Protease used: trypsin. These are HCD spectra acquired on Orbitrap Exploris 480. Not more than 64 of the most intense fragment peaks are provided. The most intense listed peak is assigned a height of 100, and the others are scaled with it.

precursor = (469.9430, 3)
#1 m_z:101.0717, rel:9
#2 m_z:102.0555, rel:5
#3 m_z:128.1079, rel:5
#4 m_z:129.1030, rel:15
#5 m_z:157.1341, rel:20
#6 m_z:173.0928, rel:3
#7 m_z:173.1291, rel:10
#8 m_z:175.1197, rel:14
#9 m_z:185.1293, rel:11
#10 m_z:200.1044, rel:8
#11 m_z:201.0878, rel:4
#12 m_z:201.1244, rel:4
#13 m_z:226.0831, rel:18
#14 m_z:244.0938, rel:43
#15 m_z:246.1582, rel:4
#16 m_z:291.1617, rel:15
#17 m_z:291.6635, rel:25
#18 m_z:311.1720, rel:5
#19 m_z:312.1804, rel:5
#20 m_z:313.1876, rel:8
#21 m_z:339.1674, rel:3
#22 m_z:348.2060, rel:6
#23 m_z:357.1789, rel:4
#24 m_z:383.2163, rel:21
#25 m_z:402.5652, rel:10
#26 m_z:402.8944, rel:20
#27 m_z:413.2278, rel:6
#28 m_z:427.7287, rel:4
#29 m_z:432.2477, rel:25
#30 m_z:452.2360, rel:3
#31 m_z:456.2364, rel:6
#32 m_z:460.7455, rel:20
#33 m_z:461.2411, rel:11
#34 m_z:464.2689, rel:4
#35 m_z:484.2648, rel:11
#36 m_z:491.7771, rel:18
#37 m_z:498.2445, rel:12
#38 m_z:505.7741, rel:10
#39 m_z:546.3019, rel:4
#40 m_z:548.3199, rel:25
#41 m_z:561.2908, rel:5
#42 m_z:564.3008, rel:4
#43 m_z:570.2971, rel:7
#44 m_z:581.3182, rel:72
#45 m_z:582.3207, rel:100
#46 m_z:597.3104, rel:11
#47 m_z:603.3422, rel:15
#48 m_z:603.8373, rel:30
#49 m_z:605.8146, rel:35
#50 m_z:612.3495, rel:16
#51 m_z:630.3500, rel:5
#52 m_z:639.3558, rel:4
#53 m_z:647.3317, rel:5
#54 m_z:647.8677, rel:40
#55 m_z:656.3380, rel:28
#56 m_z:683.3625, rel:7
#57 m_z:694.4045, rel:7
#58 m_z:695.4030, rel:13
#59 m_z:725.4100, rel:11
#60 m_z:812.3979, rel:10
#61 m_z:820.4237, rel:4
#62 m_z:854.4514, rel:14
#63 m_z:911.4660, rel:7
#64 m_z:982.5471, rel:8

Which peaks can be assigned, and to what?
m/z 175.1197: y1+ +R
m/z 246.1582: y2+ +A
m/z 383.2163: y3+ +H
m/z 498.2445: y4+ +D
m/z 597.3104: y5+ +V
m/z 725.4100: y6+ +K
m/z 854.4514: y7+ +E
m/z 427.7287: y7++
m/z 982.5471: y8+ +K
m/z 491.7771: y8++
m/z 548.3199: y9++ +I
m/z 612.3495: y10++ +Q
m/z 647.8677: y11++ +A
m/z 432.2477: y11+++
m/z 185.1293: b2+ +LA
m/z 313.1876: b3+ +Q
m/z 603.3422: y10-H2O++
m/z 603.8373: y10-NH3++
m/z 639.3558: y11-NH3++
m/z 157.1341: a2+
m/z 464.2689: precursor-NH3+++
m/z 101.0717: imm Q
m/z 102.0555: imm E

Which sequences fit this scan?
LAQIKEKVDHAR
Conf.: near certain
Likely also present: ENLPATHR [z=2] - b2+ 244.0938, y2+ 312.1804, b3+ 357.1789, y3+ 413.2278, y4+ 484.2648, y5+ 581.3182, y6+ 694.4045